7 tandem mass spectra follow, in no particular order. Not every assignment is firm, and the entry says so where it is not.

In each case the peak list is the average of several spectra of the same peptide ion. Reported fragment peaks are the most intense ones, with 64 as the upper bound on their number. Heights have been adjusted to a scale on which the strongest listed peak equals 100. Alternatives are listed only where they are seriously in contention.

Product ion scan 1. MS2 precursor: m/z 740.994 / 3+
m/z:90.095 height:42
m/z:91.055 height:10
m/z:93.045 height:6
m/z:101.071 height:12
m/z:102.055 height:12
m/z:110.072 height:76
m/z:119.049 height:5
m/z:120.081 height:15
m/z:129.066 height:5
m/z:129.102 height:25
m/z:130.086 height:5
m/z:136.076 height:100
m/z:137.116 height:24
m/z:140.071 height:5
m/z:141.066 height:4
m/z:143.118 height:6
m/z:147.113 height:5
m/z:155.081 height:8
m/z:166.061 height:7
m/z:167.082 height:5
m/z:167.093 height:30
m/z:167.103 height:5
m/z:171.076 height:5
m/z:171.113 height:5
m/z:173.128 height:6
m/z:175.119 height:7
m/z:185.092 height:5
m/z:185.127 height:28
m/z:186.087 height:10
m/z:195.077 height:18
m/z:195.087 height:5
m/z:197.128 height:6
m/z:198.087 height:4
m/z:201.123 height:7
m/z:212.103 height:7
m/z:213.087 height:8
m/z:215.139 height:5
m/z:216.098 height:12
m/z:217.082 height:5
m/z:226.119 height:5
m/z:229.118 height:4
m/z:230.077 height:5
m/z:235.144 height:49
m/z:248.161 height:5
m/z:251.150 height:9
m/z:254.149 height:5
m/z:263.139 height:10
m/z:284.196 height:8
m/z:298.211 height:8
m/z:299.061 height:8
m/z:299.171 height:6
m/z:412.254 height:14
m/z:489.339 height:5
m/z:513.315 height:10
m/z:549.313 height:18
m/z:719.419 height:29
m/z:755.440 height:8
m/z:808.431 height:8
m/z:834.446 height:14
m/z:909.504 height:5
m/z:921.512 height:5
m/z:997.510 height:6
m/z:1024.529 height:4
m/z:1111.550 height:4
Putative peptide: YVETDNTGDDNYDGLHQVR[Label:13C(6)15N(4)], 0.99
Chemical formula: C86[13C]6H135N23[15N]4O37 | Calculated mass: 2219.9595 Da | From protein: Dimethyl sulfoxide reductase DmsA (dmsA, P18775) | Species: Escherichia coli
Marked peaks:
m/z:90.095 height:42 ion:none
m/z:91.055 height:10 ion:none
m/z:93.045 height:6 ion:none
m/z:101.071 height:12 ion:immonium Q
m/z:102.055 height:12 ion:immonium E
m/z:110.072 height:76 ion:immonium H
m/z:119.049 height:5 ion:none
m/z:120.081 height:15 ion:none
m/z:129.066 height:5 ion:none
m/z:129.102 height:25 ion:none
m/z:130.086 height:5 ion:none
m/z:136.076 height:100 ion:immonium Y
m/z:137.116 height:24 ion:none
m/z:140.071 height:5 ion:none
m/z:141.066 height:4 ion:none
m/z:143.118 height:6 ion:int. GL-CO
m/z:147.113 height:5 ion:none
m/z:155.081 height:8 ion:none
m/z:166.061 height:7 ion:none
m/z:167.082 height:5 ion:none
m/z:167.093 height:30 ion:none
m/z:167.103 height:5 ion:none
m/z:171.076 height:5 ion:none
m/z:171.113 height:5 ion:int. GL
m/z:173.128 height:6 ion:none
m/z:175.119 height:7 ion:none
m/z:185.092 height:5 ion:none
m/z:185.127 height:28 ion:y1
m/z:186.087 height:10 ion:none
m/z:195.077 height:18 ion:none
m/z:195.087 height:5 ion:none
m/z:197.128 height:6 ion:none
m/z:198.087 height:4 ion:int. NT-H2O
m/z:201.123 height:7 ion:int. VE-CO
m/z:212.103 height:7 ion:none
m/z:213.087 height:8 ion:none
m/z:215.139 height:5 ion:none
m/z:216.098 height:12 ion:int. NT
m/z:217.082 height:5 ion:int. TD
m/z:226.119 height:5 ion:none
m/z:229.118 height:4 ion:int. VE
m/z:230.077 height:5 ion:int. DN
m/z:235.144 height:49 ion:a2
m/z:248.161 height:5 ion:none
m/z:251.150 height:9 ion:int. LH
m/z:254.149 height:5 ion:none
m/z:263.139 height:10 ion:b2
m/z:284.196 height:8 ion:y2
m/z:298.211 height:8 ion:none
m/z:299.061 height:8 ion:none
m/z:299.171 height:6 ion:none
m/z:412.254 height:14 ion:y3
m/z:489.339 height:5 ion:none
m/z:513.315 height:10 ion:none
m/z:549.313 height:18 ion:y4
m/z:719.419 height:29 ion:y6
m/z:755.440 height:8 ion:none
m/z:808.431 height:8 ion:none
m/z:834.446 height:14 ion:y7
m/z:909.504 height:5 ion:none
m/z:921.512 height:5 ion:none
m/z:997.510 height:6 ion:y8
m/z:1024.529 height:4 ion:none
m/z:1111.550 height:4 ion:y9

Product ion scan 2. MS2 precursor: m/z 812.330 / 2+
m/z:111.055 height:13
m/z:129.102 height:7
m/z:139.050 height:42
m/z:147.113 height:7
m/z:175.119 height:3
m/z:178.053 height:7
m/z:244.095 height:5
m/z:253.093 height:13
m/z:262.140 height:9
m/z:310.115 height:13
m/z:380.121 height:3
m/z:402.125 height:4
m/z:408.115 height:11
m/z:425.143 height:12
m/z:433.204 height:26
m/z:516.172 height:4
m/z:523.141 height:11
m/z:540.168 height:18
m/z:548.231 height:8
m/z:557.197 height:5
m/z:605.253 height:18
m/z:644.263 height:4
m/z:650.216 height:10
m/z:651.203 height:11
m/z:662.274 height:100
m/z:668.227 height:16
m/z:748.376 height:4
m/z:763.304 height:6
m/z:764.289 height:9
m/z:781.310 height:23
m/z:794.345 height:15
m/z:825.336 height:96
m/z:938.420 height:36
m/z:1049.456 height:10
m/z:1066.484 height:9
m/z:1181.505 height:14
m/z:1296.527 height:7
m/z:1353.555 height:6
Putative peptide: [Acetyl]-GGNGDDQLYGGDGNDK, 0.99
Chemical formula: C64H94N20O30 | Calculated mass: 1622.6445 Da
Marked peaks:
m/z:111.055 height:13 ion:none
m/z:129.102 height:7 ion:y1-H2O
m/z:139.050 height:42 ion:b2-H2O
m/z:147.113 height:7 ion:y1
m/z:175.119 height:3 ion:none
m/z:178.053 height:7 ion:none
m/z:244.095 height:5 ion:int. DQ
m/z:253.093 height:13 ion:b3-H2O
m/z:262.140 height:9 ion:y2
m/z:310.115 height:13 ion:b4-H2O
m/z:380.121 height:3 ion:none
m/z:402.125 height:4 ion:int. NGDD
m/z:408.115 height:11 ion:none
m/z:425.143 height:12 ion:b5-H2O
m/z:433.204 height:26 ion:y4
m/z:516.172 height:4 ion:none
m/z:523.141 height:11 ion:none
m/z:540.168 height:18 ion:b6-H2O
m/z:548.231 height:8 ion:y5
m/z:557.197 height:5 ion:none
m/z:605.253 height:18 ion:y6
m/z:644.263 height:4 ion:y7-H2O
m/z:650.216 height:10 ion:none
m/z:651.203 height:11 ion:none
m/z:662.274 height:100 ion:y7
m/z:668.227 height:16 ion:b7-H2O
m/z:748.376 height:4 ion:none
m/z:763.304 height:6 ion:none
m/z:764.289 height:9 ion:none
m/z:781.310 height:23 ion:b8-H2O
m/z:794.345 height:15 ion:none
m/z:825.336 height:96 ion:y8
m/z:938.420 height:36 ion:y9
m/z:1049.456 height:10 ion:y10-NH3
m/z:1066.484 height:9 ion:y10
m/z:1181.505 height:14 ion:y11
m/z:1296.527 height:7 ion:y12
m/z:1353.555 height:6 ion:y13

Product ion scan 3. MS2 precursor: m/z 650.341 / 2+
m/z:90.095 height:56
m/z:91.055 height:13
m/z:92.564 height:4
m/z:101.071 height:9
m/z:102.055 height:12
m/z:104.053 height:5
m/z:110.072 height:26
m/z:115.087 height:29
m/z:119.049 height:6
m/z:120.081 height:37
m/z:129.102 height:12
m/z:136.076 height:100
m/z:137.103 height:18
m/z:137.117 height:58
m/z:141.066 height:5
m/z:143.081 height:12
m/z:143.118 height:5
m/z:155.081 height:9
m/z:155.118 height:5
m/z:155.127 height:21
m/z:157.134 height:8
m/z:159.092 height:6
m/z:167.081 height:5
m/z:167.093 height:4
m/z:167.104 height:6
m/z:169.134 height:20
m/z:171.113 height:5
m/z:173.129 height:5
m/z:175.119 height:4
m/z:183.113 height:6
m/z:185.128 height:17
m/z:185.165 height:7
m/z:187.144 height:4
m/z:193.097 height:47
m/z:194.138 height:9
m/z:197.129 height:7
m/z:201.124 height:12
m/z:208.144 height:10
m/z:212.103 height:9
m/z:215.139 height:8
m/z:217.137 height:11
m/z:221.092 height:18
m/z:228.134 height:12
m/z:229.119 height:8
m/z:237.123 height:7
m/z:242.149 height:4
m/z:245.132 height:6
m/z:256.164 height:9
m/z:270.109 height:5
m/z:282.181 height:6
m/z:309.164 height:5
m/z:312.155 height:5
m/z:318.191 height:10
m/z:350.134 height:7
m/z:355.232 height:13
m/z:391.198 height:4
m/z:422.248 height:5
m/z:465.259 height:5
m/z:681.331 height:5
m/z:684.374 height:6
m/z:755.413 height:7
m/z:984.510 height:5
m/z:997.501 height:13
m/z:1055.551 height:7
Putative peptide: LMATQAWLEAR[Label:13C(6)15N(4)], 0.90
Chemical formula: C51[13C]6H92N12[15N]4O16S | Calculated mass: 1298.6681 Da | From protein: Phosphoenolpyruvate carboxylase (ppc, P00864) | Species: Escherichia coli
Marked peaks:
m/z:90.095 height:56 ion:none
m/z:91.055 height:13 ion:none
m/z:92.564 height:4 ion:none
m/z:101.071 height:9 ion:immonium Q
m/z:102.055 height:12 ion:immonium E
m/z:104.053 height:5 ion:immonium M
m/z:110.072 height:26 ion:none
m/z:115.087 height:29 ion:none
m/z:119.049 height:6 ion:none
m/z:120.081 height:37 ion:none
m/z:129.102 height:12 ion:none
m/z:136.076 height:100 ion:none
m/z:137.103 height:18 ion:none
m/z:137.117 height:58 ion:none
m/z:141.066 height:5 ion:none
m/z:143.081 height:12 ion:none
m/z:143.118 height:5 ion:none
m/z:155.081 height:9 ion:none
m/z:155.118 height:5 ion:none
m/z:155.127 height:21 ion:none
m/z:157.134 height:8 ion:none
m/z:159.092 height:6 ion:immonium W
m/z:167.081 height:5 ion:none
m/z:167.093 height:4 ion:none
m/z:167.104 height:6 ion:none
m/z:169.134 height:20 ion:none
m/z:171.113 height:5 ion:none
m/z:173.129 height:5 ion:none
m/z:175.119 height:4 ion:none
m/z:183.113 height:6 ion:none
m/z:185.128 height:17 ion:y1
m/z:185.165 height:7 ion:none
m/z:187.144 height:4 ion:none
m/z:193.097 height:47 ion:none
m/z:194.138 height:9 ion:none
m/z:197.129 height:7 ion:none
m/z:201.124 height:12 ion:none
m/z:208.144 height:10 ion:none
m/z:212.103 height:9 ion:none
m/z:215.139 height:8 ion:none
m/z:217.137 height:11 ion:a2
m/z:221.092 height:18 ion:none
m/z:228.134 height:12 ion:none
m/z:229.119 height:8 ion:none
m/z:237.123 height:7 ion:none
m/z:242.149 height:4 ion:none
m/z:245.132 height:6 ion:b2
m/z:256.164 height:9 ion:y2
m/z:270.109 height:5 ion:none
m/z:282.181 height:6 ion:none
m/z:309.164 height:5 ion:none
m/z:312.155 height:5 ion:none
m/z:318.191 height:10 ion:none
m/z:350.134 height:7 ion:none
m/z:355.232 height:13 ion:none
m/z:391.198 height:4 ion:none
m/z:422.248 height:5 ion:none
m/z:465.259 height:5 ion:none
m/z:681.331 height:5 ion:none
m/z:684.374 height:6 ion:y5
m/z:755.413 height:7 ion:y6
m/z:984.510 height:5 ion:y8
m/z:997.501 height:13 ion:none
m/z:1055.551 height:7 ion:y9

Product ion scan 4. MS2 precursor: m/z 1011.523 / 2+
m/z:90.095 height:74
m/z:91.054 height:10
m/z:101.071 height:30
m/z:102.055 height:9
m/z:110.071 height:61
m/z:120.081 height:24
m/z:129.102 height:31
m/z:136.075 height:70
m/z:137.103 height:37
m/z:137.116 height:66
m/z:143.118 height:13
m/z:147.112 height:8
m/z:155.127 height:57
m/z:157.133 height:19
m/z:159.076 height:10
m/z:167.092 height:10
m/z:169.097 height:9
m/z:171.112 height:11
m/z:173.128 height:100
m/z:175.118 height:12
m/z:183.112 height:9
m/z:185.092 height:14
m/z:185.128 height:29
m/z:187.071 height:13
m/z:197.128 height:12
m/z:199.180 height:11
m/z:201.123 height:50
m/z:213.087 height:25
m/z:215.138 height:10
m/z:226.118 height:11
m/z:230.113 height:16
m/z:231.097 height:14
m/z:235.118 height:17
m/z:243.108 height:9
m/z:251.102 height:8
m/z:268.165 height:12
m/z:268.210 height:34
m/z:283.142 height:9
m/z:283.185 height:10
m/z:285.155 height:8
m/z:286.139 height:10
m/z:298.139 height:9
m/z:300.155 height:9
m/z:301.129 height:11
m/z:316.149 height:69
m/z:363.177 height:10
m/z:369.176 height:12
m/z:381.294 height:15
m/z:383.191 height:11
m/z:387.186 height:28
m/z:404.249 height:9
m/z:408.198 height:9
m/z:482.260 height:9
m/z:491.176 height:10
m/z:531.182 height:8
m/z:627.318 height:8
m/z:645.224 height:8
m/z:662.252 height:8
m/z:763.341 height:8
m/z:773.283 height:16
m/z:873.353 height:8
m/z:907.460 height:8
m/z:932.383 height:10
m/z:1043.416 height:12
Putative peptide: TVDALGNVHYDDNQVILK[Label:13C(6)15N(2)], 0.90
Chemical formula: C82[13C]6H140N22[15N]2O30 | Calculated mass: 2021.0309 Da | From protein: LPS-assembly protein LptD (lptD, P31554) | Species: Escherichia coli
Marked peaks:
m/z:90.095 height:74 ion:none
m/z:91.054 height:10 ion:none
m/z:101.071 height:30 ion:immonium Q
m/z:102.055 height:9 ion:none
m/z:110.071 height:61 ion:immonium H
m/z:120.081 height:24 ion:none
m/z:129.102 height:31 ion:none
m/z:136.075 height:70 ion:immonium Y
m/z:137.103 height:37 ion:none
m/z:137.116 height:66 ion:y1-H2O
m/z:143.118 height:13 ion:int. LG-CO
m/z:147.112 height:8 ion:none
m/z:155.127 height:57 ion:y1
m/z:157.133 height:19 ion:int. AL-CO
m/z:159.076 height:10 ion:int. DA-CO
m/z:167.092 height:10 ion:none
m/z:169.097 height:9 ion:none
m/z:171.112 height:11 ion:int. LG
m/z:173.128 height:100 ion:a2
m/z:175.118 height:12 ion:none
m/z:183.112 height:9 ion:b2-H2O
m/z:185.092 height:14 ion:none
m/z:185.128 height:29 ion:int. AL
m/z:187.071 height:13 ion:int. DA
m/z:197.128 height:12 ion:none
m/z:199.180 height:11 ion:none
m/z:201.123 height:50 ion:b2
m/z:213.087 height:25 ion:none
m/z:215.138 height:10 ion:none
m/z:226.118 height:11 ion:none
m/z:230.113 height:16 ion:none
m/z:231.097 height:14 ion:none
m/z:235.118 height:17 ion:none
m/z:243.108 height:9 ion:int. NQ
m/z:251.102 height:8 ion:none
m/z:268.165 height:12 ion:none
m/z:268.210 height:34 ion:y2
m/z:283.142 height:9 ion:none
m/z:283.185 height:10 ion:none
m/z:285.155 height:8 ion:int. LGN
m/z:286.139 height:10 ion:int. VDA
m/z:298.139 height:9 ion:b3-H2O
m/z:300.155 height:9 ion:int. DAL
m/z:301.129 height:11 ion:int. HY
m/z:316.149 height:69 ion:b3
m/z:363.177 height:10 ion:none
m/z:369.176 height:12 ion:b4-H2O
m/z:381.294 height:15 ion:y3
m/z:383.191 height:11 ion:none
m/z:387.186 height:28 ion:b4
m/z:404.249 height:9 ion:none
m/z:408.198 height:9 ion:int. GNVH
m/z:482.260 height:9 ion:b5-H2O
m/z:491.176 height:10 ion:none
m/z:531.182 height:8 ion:int. HYDD
m/z:627.318 height:8 ion:none
m/z:645.224 height:8 ion:none
m/z:662.252 height:8 ion:none
m/z:763.341 height:8 ion:none
m/z:773.283 height:16 ion:none
m/z:873.353 height:8 ion:none
m/z:907.460 height:8 ion:b9
m/z:932.383 height:10 ion:none
m/z:1043.416 height:12 ion:none

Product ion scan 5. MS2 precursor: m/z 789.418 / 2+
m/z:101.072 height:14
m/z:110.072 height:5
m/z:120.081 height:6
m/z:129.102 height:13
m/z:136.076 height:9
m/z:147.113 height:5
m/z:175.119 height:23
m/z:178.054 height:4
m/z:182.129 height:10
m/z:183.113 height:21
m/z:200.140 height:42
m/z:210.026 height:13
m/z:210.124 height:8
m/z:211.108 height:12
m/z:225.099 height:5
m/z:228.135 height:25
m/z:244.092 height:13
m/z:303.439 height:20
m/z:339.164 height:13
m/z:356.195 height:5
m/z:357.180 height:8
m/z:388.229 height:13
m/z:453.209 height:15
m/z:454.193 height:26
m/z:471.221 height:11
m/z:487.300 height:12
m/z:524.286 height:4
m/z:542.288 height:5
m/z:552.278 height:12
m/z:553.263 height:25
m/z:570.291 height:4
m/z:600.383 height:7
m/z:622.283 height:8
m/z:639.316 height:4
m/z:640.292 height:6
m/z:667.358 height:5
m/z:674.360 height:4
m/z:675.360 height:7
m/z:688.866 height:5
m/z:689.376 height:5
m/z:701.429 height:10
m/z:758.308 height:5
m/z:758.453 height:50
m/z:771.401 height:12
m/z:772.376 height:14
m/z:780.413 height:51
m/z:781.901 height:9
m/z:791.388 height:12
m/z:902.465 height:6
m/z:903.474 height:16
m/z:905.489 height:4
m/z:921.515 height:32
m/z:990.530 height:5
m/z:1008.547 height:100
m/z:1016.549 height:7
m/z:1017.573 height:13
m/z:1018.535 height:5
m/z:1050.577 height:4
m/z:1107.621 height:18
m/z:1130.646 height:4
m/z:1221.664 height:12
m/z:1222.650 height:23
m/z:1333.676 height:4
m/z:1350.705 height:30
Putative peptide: QVQN[Deamidated]VSYGTIVNVR, 0.65; alternatively QVQ[Deamidated]NVSYGTIVNVR, 0.35
These differ only in where the modification sits.
From protein: Outer membrane lipoprotein SlyB (slyB, P0A905) | Species: Escherichia coli
Marked peaks (best match):
m/z:101.072 height:14 ion:a1
m/z:110.072 height:5 ion:none
m/z:120.081 height:6 ion:none
m/z:129.102 height:13 ion:none
m/z:136.076 height:9 ion:immonium Y
m/z:147.113 height:5 ion:none
m/z:175.119 height:23 ion:y1
m/z:178.054 height:4 ion:none
m/z:182.129 height:10 ion:none
m/z:183.113 height:21 ion:none
m/z:200.140 height:42 ion:a2
m/z:210.026 height:13 ion:none
m/z:210.124 height:8 ion:b2-H2O
m/z:211.108 height:12 ion:b2-NH3
m/z:225.099 height:5 ion:none
m/z:228.135 height:25 ion:b2
m/z:244.092 height:13 ion:int. QN[Deamidated]
m/z:303.439 height:20 ion:none
m/z:339.164 height:13 ion:b3-NH3
m/z:356.195 height:5 ion:b3
m/z:357.180 height:8 ion:none
m/z:388.229 height:13 ion:y3
m/z:453.209 height:15 ion:b4-H2O
m/z:454.193 height:26 ion:b4-NH3
m/z:471.221 height:11 ion:b4
m/z:487.300 height:12 ion:y4
m/z:524.286 height:4 ion:none
m/z:542.288 height:5 ion:a5
m/z:552.278 height:12 ion:b5-H2O
m/z:553.263 height:25 ion:b5-NH3
m/z:570.291 height:4 ion:b5
m/z:600.383 height:7 ion:y5
m/z:622.283 height:8 ion:none
m/z:639.316 height:4 ion:b6-H2O
m/z:640.292 height:6 ion:b6-NH3
m/z:667.358 height:5 ion:none
m/z:674.360 height:4 ion:none
m/z:675.360 height:7 ion:none
m/z:688.866 height:5 ion:none
m/z:689.376 height:5 ion:none
m/z:701.429 height:10 ion:y6
m/z:758.308 height:5 ion:none
m/z:758.453 height:50 ion:y7
m/z:771.401 height:12 ion:none
m/z:772.376 height:14 ion:none
m/z:780.413 height:51 ion:precursor-H2O^2+
m/z:781.901 height:9 ion:none
m/z:791.388 height:12 ion:none
m/z:902.465 height:6 ion:none
m/z:903.474 height:16 ion:none
m/z:905.489 height:4 ion:none
m/z:921.515 height:32 ion:y8
m/z:990.530 height:5 ion:y9-H2O
m/z:1008.547 height:100 ion:y9
m/z:1016.549 height:7 ion:none
m/z:1017.573 height:13 ion:none
m/z:1018.535 height:5 ion:none
m/z:1050.577 height:4 ion:none
m/z:1107.621 height:18 ion:y10
m/z:1130.646 height:4 ion:none
m/z:1221.664 height:12 ion:none
m/z:1222.650 height:23 ion:y11
m/z:1333.676 height:4 ion:y12-NH3
m/z:1350.705 height:30 ion:y12

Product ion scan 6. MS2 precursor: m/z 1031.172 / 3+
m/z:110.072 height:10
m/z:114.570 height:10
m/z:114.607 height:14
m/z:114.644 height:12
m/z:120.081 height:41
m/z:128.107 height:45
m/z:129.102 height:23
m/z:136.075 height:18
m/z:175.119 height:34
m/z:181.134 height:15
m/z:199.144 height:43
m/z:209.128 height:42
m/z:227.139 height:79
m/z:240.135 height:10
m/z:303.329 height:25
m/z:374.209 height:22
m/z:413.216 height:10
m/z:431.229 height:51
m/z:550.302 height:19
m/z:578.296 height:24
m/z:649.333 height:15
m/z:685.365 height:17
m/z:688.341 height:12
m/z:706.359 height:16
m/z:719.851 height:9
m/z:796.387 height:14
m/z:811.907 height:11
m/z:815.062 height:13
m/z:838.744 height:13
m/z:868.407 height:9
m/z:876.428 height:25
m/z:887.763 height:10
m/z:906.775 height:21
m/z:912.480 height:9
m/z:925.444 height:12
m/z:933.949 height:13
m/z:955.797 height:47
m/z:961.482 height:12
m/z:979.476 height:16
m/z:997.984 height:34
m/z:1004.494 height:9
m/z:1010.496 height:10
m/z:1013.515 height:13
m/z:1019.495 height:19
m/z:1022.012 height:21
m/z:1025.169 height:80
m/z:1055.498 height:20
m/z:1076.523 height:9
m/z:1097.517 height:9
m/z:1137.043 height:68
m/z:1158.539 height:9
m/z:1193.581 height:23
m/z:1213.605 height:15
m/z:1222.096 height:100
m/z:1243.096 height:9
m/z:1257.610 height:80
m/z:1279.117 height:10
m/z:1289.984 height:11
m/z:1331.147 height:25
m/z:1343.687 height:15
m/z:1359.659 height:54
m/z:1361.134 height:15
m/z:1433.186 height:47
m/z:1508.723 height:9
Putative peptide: [Acetyl]-LAFGFAGIYDKDEAERIVENTAYTAER, 0.99
Chemical formula: C138H207N35O46 | Calculated mass: 3090.4934 Da
Marked peaks:
m/z:110.072 height:10 ion:none
m/z:114.570 height:10 ion:none
m/z:114.607 height:14 ion:none
m/z:114.644 height:12 ion:none
m/z:120.081 height:41 ion:immonium F
m/z:128.107 height:45 ion:a1
m/z:129.102 height:23 ion:none
m/z:136.075 height:18 ion:immonium Y
m/z:175.119 height:34 ion:y1
m/z:181.134 height:15 ion:none
m/z:199.144 height:43 ion:a2
m/z:209.128 height:42 ion:b2-H2O
m/z:227.139 height:79 ion:b2
m/z:240.135 height:10 ion:none
m/z:303.329 height:25 ion:none
m/z:374.209 height:22 ion:b3
m/z:413.216 height:10 ion:b4-H2O
m/z:431.229 height:51 ion:b4
m/z:550.302 height:19 ion:a5
m/z:578.296 height:24 ion:b5
m/z:649.333 height:15 ion:b6
m/z:685.365 height:17 ion:none
m/z:688.341 height:12 ion:b7-H2O
m/z:706.359 height:16 ion:b7
m/z:719.851 height:9 ion:none
m/z:796.387 height:14 ion:none
m/z:811.907 height:11 ion:y14^2+
m/z:815.062 height:13 ion:none
m/z:838.744 height:13 ion:none
m/z:868.407 height:9 ion:none
m/z:876.428 height:25 ion:y15^2+
m/z:887.763 height:10 ion:none
m/z:906.775 height:21 ion:y24^3+
m/z:912.480 height:9 ion:none
m/z:925.444 height:12 ion:y8
m/z:933.949 height:13 ion:y16^2+
m/z:955.797 height:47 ion:y25^3+
m/z:961.482 height:12 ion:b17-NH3^2+
m/z:979.476 height:16 ion:y26^3+
m/z:997.984 height:34 ion:y17^2+
m/z:1004.494 height:9 ion:none
m/z:1010.496 height:10 ion:b18-H2O^2+
m/z:1013.515 height:13 ion:none
m/z:1019.495 height:19 ion:b18^2+
m/z:1022.012 height:21 ion:none
m/z:1025.169 height:80 ion:precursor-H2O^3+
m/z:1055.498 height:20 ion:y18^2+
m/z:1076.523 height:9 ion:none
m/z:1097.517 height:9 ion:b10
m/z:1137.043 height:68 ion:y19^2+
m/z:1158.539 height:9 ion:none
m/z:1193.581 height:23 ion:y20^2+
m/z:1213.605 height:15 ion:y21-NH3^2+
m/z:1222.096 height:100 ion:y21^2+
m/z:1243.096 height:9 ion:none
m/z:1257.610 height:80 ion:y22^2+
m/z:1279.117 height:10 ion:none
m/z:1289.984 height:11 ion:none
m/z:1331.147 height:25 ion:y23^2+
m/z:1343.687 height:15 ion:none
m/z:1359.659 height:54 ion:y24^2+
m/z:1361.134 height:15 ion:none
m/z:1433.186 height:47 ion:y25^2+
m/z:1508.723 height:9 ion:none

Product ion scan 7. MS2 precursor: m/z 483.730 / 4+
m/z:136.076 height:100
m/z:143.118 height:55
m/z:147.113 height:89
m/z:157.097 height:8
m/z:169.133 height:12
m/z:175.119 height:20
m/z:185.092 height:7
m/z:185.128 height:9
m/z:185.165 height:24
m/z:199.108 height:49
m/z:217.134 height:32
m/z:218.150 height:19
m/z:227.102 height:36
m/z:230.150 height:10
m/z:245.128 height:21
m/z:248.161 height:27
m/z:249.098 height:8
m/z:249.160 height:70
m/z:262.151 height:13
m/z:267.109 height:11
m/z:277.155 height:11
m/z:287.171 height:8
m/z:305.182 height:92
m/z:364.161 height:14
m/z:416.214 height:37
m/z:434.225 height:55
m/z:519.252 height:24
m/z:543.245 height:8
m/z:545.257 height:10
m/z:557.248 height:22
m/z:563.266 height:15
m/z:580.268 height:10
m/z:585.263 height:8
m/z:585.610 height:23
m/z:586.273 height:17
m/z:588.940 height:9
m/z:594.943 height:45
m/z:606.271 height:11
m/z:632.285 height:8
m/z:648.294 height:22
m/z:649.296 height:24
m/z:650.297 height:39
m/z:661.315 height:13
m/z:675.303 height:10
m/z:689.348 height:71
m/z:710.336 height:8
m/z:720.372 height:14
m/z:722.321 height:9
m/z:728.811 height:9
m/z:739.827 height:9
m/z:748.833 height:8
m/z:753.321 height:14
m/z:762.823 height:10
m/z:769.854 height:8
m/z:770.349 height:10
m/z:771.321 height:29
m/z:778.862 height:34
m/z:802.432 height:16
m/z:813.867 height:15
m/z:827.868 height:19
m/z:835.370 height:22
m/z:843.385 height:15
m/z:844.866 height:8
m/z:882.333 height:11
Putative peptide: FPEHCGIGIKPCSEEGTK, 0.90
Chemical formula: C83H130N22O27S2 | Calculated mass: 1930.8917 Da | From protein: Isocitrate dehydrogenase [NADP] (icd, P08200) | Species: Escherichia coli
Marked peaks:
m/z:136.076 height:100 ion:none
m/z:143.118 height:55 ion:none
m/z:147.113 height:89 ion:y1
m/z:157.097 height:8 ion:none
m/z:169.133 height:12 ion:none
m/z:175.119 height:20 ion:none
m/z:185.092 height:7 ion:none
m/z:185.128 height:9 ion:none
m/z:185.165 height:24 ion:none
m/z:199.108 height:49 ion:none
m/z:217.134 height:32 ion:a2
m/z:218.150 height:19 ion:none
m/z:227.102 height:36 ion:none
m/z:230.150 height:10 ion:y2-H2O
m/z:245.128 height:21 ion:b2
m/z:248.161 height:27 ion:y2
m/z:249.098 height:8 ion:none
m/z:249.160 height:70 ion:none
m/z:262.151 height:13 ion:none
m/z:267.109 height:11 ion:none
m/z:277.155 height:11 ion:none
m/z:287.171 height:8 ion:y3-H2O
m/z:305.182 height:92 ion:y3
m/z:364.161 height:14 ion:int. PEH
m/z:416.214 height:37 ion:y4-H2O
m/z:434.225 height:55 ion:y4
m/z:519.252 height:24 ion:none
m/z:543.245 height:8 ion:b15^3+
m/z:545.257 height:10 ion:y5-H2O
m/z:557.248 height:22 ion:none
m/z:563.266 height:15 ion:y5
m/z:580.268 height:10 ion:none
m/z:585.263 height:8 ion:none
m/z:585.610 height:23 ion:none
m/z:586.273 height:17 ion:none
m/z:588.940 height:9 ion:none
m/z:594.943 height:45 ion:none
m/z:606.271 height:11 ion:none
m/z:632.285 height:8 ion:y6-H2O
m/z:648.294 height:22 ion:none
m/z:649.296 height:24 ion:none
m/z:650.297 height:39 ion:y6
m/z:661.315 height:13 ion:none
m/z:675.303 height:10 ion:none
m/z:689.348 height:71 ion:none
m/z:710.336 height:8 ion:none
m/z:720.372 height:14 ion:none
m/z:722.321 height:9 ion:none
m/z:728.811 height:9 ion:none
m/z:739.827 height:9 ion:none
m/z:748.833 height:8 ion:none
m/z:753.321 height:14 ion:none
m/z:762.823 height:10 ion:none
m/z:769.854 height:8 ion:none
m/z:770.349 height:10 ion:none
m/z:771.321 height:29 ion:none
m/z:778.862 height:34 ion:none
m/z:802.432 height:16 ion:none
m/z:813.867 height:15 ion:none
m/z:827.868 height:19 ion:none
m/z:835.370 height:22 ion:none
m/z:843.385 height:15 ion:none
m/z:844.866 height:8 ion:none
m/z:882.333 height:11 ion:none

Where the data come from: Species: Escherichia coli. Fragmented using HCD.